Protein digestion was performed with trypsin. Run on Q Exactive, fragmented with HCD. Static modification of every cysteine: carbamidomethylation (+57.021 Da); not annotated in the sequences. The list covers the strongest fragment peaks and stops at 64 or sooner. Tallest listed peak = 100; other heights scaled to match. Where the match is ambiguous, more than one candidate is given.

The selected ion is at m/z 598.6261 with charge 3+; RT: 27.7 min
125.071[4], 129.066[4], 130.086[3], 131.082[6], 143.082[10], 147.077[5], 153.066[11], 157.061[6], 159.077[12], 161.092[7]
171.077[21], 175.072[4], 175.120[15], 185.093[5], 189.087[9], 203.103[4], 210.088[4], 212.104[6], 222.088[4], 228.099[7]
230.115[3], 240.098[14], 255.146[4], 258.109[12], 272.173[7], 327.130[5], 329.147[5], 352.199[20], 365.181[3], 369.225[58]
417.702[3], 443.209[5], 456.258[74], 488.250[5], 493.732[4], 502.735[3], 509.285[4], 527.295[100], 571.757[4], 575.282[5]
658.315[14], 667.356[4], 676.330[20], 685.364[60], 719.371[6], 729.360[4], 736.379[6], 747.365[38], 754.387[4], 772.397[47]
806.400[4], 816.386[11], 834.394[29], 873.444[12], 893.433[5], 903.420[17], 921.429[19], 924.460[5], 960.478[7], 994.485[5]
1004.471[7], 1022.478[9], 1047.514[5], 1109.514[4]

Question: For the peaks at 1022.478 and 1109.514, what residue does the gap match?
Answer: Gap 87.036: serine (S), residue mass 87.032.

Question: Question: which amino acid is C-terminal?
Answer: Arginine, i.e. R.

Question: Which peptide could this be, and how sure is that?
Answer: ERTTSTASSTSSAASPPR (very high, 99%)

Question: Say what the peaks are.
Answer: int(AS-CO) 131.08, int(AA) 143.08, int(SS-CO) 147.08, int(SS-H2O) 157.06, int(AS) 159.08, int(TS-CO) 161.09, int(TS-H2O) 171.08, int(SS) 175.07, y1 175.12, int(SP) 185.09, int(TS) 189.09, int(TT) 203.10, int(SAA-H2O) 212.10, int(SAA) 230.12, y2-NH3 255.15, y2 272.17, y3-NH3 352.20, b7-H2O^2 365.18, y3 369.23, b8^2 417.70, y4 456.26, b4 488.25, b10-H2O^2 502.74, y5-H2O 509.29, y5 527.30, b5 575.28, b6-H2O 658.32, y7-H2O 667.36, b6 676.33, y7 685.36, a7 719.37, b7-H2O 729.36, b7 747.37, y8-H2O 754.39, y8 772.40, a8 806.40, b8-H2O 816.39, b8 834.39, y9 873.44, a9 893.43, b9-H2O 903.42, b9 921.43, y10 960.48, a10 994.49, b10-H2O 1004.47, b10 1022.48, y11 1047.51, b11 1109.51